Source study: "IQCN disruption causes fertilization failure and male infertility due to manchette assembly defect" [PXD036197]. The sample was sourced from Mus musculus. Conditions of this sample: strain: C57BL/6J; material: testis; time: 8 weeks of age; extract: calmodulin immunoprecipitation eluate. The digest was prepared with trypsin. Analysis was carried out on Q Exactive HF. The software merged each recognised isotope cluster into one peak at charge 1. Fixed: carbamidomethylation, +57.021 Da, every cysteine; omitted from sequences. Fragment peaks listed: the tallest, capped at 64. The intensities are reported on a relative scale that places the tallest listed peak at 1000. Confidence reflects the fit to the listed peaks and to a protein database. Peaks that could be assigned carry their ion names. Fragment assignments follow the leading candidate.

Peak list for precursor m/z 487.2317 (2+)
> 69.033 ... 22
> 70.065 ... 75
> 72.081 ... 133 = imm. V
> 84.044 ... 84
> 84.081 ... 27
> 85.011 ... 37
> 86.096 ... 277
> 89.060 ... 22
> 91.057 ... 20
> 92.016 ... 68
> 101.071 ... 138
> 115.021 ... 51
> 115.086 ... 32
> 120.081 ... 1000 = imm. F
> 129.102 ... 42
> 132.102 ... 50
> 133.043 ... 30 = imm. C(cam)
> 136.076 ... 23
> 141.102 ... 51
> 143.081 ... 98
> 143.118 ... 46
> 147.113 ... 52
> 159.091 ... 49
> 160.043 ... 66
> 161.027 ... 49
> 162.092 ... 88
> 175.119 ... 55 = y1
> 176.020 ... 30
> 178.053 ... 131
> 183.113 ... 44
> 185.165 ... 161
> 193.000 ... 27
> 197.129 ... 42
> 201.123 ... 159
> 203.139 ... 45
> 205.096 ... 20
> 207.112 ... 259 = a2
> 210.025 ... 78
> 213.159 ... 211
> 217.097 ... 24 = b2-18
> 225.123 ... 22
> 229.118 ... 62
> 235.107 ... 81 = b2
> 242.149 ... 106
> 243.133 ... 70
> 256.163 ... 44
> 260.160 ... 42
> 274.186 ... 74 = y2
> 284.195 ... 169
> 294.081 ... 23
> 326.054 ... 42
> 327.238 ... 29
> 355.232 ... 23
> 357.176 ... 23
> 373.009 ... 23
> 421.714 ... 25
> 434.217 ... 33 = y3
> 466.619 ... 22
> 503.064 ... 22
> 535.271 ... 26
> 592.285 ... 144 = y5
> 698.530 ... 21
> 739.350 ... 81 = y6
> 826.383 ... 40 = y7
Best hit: FSFGTCVR, probability 0.99
Modifications: only the fixed ones; Explained intensity: 38%; Protein's organism: Mus musculus; Measured neutral mass: 972.449 Da; Order not shown by the fragments: G4-T5